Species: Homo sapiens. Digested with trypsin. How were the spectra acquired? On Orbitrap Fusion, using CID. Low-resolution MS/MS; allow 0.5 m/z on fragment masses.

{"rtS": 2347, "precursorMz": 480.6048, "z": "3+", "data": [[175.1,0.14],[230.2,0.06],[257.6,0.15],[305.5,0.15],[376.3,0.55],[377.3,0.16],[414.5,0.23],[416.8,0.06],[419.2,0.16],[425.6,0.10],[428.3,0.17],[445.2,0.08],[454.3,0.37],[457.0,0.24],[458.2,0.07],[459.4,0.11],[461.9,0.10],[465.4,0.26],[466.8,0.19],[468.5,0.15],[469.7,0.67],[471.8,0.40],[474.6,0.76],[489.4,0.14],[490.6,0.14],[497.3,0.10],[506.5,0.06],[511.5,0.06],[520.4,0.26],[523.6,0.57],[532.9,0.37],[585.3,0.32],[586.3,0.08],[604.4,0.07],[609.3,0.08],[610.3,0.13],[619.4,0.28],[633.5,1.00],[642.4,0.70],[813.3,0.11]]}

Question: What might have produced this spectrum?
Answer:
1. [TMT6plex]-QRLPMPSPER: 98%

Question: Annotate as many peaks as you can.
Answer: 175.1 -> y1 | 585.3 -> y5 | 813.3 -> y7 | 257.6 -> b2 2+ | 428.3 -> b5 2+ | 520.4 -> b7 2+ | 633.5 -> b9 2+ | 497.3 -> b2-NH3 | 609.3 -> b3-H2O | 610.3 -> b3-NH3 | 511.5 -> b7-H2O 2+ | 474.6 -> precursor-H2O 3+ | 586.3 -> y5 M+1